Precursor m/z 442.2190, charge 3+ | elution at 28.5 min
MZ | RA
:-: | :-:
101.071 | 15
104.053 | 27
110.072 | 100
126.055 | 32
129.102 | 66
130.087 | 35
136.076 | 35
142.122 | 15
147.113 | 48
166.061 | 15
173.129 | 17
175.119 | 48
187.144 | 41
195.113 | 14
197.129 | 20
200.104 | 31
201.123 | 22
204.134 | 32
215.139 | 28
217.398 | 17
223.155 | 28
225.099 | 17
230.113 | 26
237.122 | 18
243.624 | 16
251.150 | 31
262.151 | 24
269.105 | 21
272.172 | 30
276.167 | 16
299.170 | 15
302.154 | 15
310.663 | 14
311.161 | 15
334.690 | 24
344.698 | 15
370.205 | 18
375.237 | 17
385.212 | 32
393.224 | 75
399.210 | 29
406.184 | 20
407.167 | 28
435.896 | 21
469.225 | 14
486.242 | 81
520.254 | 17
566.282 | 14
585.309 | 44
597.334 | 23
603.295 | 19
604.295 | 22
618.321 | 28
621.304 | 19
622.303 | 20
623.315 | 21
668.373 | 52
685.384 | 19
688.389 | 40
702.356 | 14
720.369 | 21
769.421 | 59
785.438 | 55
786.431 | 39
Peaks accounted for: [(175.119, "y1"), (276.167, "y2"), (375.237, "y3"), (618.321, "y5"), (269.105, "b2"), (104.053, "M immonium"), (110.072, "H immonium")]
First choice: MHIHSTNEVTR - 99%
Molecular formula: C54H89N19O18S
Calculated mass: 1323.6354 Da
Explained intensity: 14%
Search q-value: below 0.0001
Order taken from the database: M1-H2, I3-T6, N7-E8
Probably mixed in: ITAHEALK [z=2] - y1 147.113, b2 215.139, y5 597.334, b6 623.315, y6 668.373, y7 769.421

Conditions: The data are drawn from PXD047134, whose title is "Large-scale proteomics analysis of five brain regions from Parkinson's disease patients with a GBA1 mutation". Sample: Homo sapiens. Non-targeted proteomics of post-mortem brain tissue from Parkinson's disease patients with a GBA1 mutation, idiopathic Parkinson's disease patients and matched controls. The study asks how protein levels and pathways differ between these groups across five brain regions. Conditions of this sample: material: brain tissue; clinical group: control. The proteins underwent trypsin digestion. The instrument in this experiment was Q Exactive HF; ions were fragmented by HCD.